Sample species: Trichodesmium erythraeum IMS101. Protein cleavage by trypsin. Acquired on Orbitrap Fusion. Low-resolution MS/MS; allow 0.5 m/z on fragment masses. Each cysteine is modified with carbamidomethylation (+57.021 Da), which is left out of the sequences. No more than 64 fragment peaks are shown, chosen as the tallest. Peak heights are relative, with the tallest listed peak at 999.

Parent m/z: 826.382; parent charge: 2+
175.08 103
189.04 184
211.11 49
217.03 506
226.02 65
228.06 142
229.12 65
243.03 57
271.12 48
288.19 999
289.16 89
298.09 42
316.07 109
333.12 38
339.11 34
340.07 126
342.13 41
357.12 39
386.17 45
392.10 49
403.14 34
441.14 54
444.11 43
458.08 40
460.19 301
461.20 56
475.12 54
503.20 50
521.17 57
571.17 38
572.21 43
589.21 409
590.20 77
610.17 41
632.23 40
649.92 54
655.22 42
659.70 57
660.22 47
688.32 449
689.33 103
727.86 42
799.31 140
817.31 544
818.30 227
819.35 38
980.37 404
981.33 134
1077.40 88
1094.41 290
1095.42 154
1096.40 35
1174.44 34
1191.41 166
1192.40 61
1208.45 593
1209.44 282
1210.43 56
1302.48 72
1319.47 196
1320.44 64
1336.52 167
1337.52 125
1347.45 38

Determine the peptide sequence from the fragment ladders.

The precursor's neutral mass is 1650.749 Da, given m/z 826.382 and charge 2+.

From the C-terminus, the y series, with water plus one proton (19.018) as its origin:
y1 175.08: +156.06 = R
y2 288.19: +113.11 = L/I
y3 403.14: +114.95 = D
y4 460.19: +57.05 = G
y5 589.21: +129.02 = E
y6 688.32: +99.11 = V
y8 980.37: +292.05 = a gap that fits E + Y (order open)
y9 1094.41: +114.04 = N
y10 1208.45: +114.04 = N
y11 1336.52: +128.07 = K/Q
Going from the last y ion to the whole peptide (MH+): 315.24 = a gap that fits E + W (order open)

Stepping through the b ions from the N-terminus, beginning from a proton (1.007):
b2 217.03: +216.02 = a gap that fits D + T, or E + S (order open)
b3 316.07: +99.04 = V
b4 444.11: +128.04 = K/Q
b? 1192.40: +748.29 = an unresolved gap

That gives [gap 216.02]V(K/Q)NN[gap 292.05]VEGDLR; these steps do not settle the rest. L = Leu or Ile.

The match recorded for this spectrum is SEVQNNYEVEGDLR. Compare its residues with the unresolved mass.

216.02 Da is SE, whose residues add up to 216.075.
292.05 Da is YE, whose residues add up to 292.106.
The whole peptide comes to 1650.749 Da, against 1650.749 measured.

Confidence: very strong
Annotation:
m/z 175.08: y1
m/z 189.04: a2
m/z 217.03: b2
m/z 271.12: y2-NH3
m/z 288.19: y2
m/z 298.09: b3-H2O
m/z 316.07: b3
m/z 386.17: y3-NH3
m/z 403.14: y3
m/z 444.11: b4
m/z 460.19: y4
m/z 461.20: y4+i
m/z 571.17: y5-H2O
m/z 572.21: y5-NH3
m/z 589.21: y5
m/z 590.20: y5+i
m/z 655.22: b6-NH3
m/z 688.32: y6
m/z 689.33: y6+i
m/z 799.31: y7-H2O
m/z 980.37: y8
m/z 981.33: y8+i
m/z 1077.40: y9-NH3
m/z 1094.41: y9
m/z 1095.42: y9+i
m/z 1174.44: b10-H2O
m/z 1191.41: y10-NH3
m/z 1192.40: b10
m/z 1208.45: y10
m/z 1209.44: y10+i
m/z 1319.47: y11-NH3
m/z 1320.44: y11-NH3+i
m/z 1336.52: y11
m/z 1337.52: y11+i
m/z 1347.45: b12-NH3